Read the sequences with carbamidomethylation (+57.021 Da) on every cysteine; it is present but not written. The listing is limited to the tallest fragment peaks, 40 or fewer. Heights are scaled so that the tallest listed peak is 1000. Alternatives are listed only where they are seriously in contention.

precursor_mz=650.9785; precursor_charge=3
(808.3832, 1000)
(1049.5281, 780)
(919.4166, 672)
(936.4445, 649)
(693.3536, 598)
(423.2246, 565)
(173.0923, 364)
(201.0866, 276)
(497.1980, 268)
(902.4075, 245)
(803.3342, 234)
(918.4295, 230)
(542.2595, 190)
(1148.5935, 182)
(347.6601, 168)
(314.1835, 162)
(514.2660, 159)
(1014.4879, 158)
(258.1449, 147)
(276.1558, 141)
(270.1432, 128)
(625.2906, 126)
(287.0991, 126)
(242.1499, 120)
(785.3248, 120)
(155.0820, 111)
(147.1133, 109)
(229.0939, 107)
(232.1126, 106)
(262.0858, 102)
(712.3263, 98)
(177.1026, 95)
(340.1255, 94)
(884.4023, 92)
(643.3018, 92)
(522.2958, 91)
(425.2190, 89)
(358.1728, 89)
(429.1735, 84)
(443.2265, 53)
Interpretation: AEGGGGITCVLQDGNVFEK (99%)
Mods: only the fixed ones
Formula: C82H131N23O30S
Calculated monoisotopic mass: 1949.9153 Da
Bonds covered: 13 of 18
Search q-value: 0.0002
Protein match: coproporphyrinogen oxidase (BJF96_g1242, A0A2J8FTW5)
Protein positions: 143-161
Protein's organism: Verticillium dahliae
Assigned peaks: {"147.1133": "y1", "173.0923": "a2", "201.0866": "b2", "229.0939": "internal GGGG", "242.1499": "internal LQ", "258.1449": "y2-H2O", "262.0858": "internal TC", "276.1558": "y2", "287.0991": "internal DGN", "423.2246": "y3", "429.1735": "b6", "514.2660": "a7", "522.2958": "y4", "542.2595": "b7", "625.2906": "b8-H2O", "643.3018": "b8", "693.3536": "y6", "785.3248": "b9-H2O", "803.3342": "b9", "808.3832": "y7", "884.4023": "b10-H2O", "902.4075": "b10", "918.4295": "y8-H2O", "919.4166": "y8-NH3", "936.4445": "y8", "1049.5281": "y9", "1148.5935": "y10"}

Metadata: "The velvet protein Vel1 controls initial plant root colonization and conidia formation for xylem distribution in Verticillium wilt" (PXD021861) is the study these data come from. The sample comes from Verticillium dahliae JR2. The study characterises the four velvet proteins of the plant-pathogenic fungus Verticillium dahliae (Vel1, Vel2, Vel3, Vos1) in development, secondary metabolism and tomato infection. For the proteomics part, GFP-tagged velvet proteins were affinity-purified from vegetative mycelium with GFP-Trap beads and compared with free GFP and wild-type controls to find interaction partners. Sample conditions: strain: JR2; material: mycelium; medium: potato dextrose medium; time: 72 h growth; extract: GFP-Trap affinity pull-down. The peptides come from proteins digested with trypsin. MS/MS acquired on Q Exactive HF. These are deconvoluted peaks, so an ion of higher charge, the precursor included, can appear at its 1+ m/z.